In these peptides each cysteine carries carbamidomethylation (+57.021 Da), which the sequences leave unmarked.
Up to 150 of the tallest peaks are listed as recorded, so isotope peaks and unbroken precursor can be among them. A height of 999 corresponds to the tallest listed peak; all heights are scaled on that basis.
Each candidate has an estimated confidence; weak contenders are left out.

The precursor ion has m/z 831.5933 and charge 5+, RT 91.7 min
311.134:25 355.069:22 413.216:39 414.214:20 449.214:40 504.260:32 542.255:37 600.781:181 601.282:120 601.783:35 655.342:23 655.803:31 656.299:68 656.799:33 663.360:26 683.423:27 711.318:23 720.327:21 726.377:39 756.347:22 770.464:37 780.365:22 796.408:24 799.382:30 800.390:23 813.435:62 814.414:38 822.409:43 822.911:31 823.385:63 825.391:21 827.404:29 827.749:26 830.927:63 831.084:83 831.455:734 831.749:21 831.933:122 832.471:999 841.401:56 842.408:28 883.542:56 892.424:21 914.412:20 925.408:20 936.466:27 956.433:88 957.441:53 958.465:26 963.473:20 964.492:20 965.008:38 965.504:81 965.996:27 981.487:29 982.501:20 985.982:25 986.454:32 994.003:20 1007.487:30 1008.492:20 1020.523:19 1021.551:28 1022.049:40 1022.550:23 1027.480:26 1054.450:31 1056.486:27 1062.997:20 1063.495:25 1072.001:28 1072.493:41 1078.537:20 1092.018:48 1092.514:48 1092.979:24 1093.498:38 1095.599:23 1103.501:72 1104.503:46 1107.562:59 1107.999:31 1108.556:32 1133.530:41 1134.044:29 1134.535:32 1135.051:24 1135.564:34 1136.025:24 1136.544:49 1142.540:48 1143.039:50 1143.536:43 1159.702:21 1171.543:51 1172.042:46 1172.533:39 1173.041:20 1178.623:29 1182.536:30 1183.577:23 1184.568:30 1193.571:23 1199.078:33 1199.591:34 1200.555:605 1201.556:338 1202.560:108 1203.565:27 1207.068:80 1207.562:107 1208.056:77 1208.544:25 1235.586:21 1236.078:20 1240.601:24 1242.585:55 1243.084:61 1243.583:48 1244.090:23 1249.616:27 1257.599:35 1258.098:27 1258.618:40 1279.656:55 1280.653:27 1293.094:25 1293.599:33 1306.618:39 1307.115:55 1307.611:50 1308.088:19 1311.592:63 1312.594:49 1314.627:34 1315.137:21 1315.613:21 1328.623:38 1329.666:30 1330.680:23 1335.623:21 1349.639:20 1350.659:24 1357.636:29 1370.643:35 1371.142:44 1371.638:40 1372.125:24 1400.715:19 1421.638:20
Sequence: LTAAQALAHPFFEPFRDPEEETEAQQPFDDALEHEK
Confidence: 0.90
Modified residues: none
Chemical formula: C186H269N47O62
Monoisotopic mass: 4152.9341 Da
Precursor mass error: -1.0 ppm
Explained intensity: 29%
Cleavages seen: 12 of 35
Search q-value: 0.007
Taxon: Mus musculus
Residues whose order the peaks leave open: L1-E21, E23-A24, H34-K36
Marked peaks:
413.216: y(3)
542.255: y(4)
600.781: y(10)^2
601.282: y(10)^2 M+1
601.783: y(10)^2 M+2
655.342: y(5)
655.803: y(11)-H2O^2
656.299: y(11)-NH3^2
656.799: y(11)-NH3^2 M+1
720.327: y(12)-NH3^2
726.377: y(6)
823.385: y(7)-H2O
841.401: y(7)
842.408: y(7) M+1
956.433: y(8)
957.441: y(8) M+1
1103.501: y(9)
1104.503: y(9) M+1
1182.536: y(10)-H2O
1199.078: b(21)^2
1200.555: y(10)
1201.556: y(10) M+1
1202.560: y(10) M+2
1203.565: y(10) M+3
1240.601: b(22)-H2O^2
1249.616: b(22)^2
1311.592: y(11)-NH3
1312.594: y(11)-NH3 M+1
1328.623: y(11)
1349.639: b(24)^2

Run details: Derived from Mus musculus. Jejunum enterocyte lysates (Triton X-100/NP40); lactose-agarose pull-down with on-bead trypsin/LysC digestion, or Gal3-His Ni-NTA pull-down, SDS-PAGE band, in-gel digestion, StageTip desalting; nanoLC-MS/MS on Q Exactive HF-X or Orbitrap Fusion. Recorded for this sample: strain: C57BL/6; material: jejunum enterocytes. Proteins were cut into peptides with trypsin. Ions fragmented via HCD.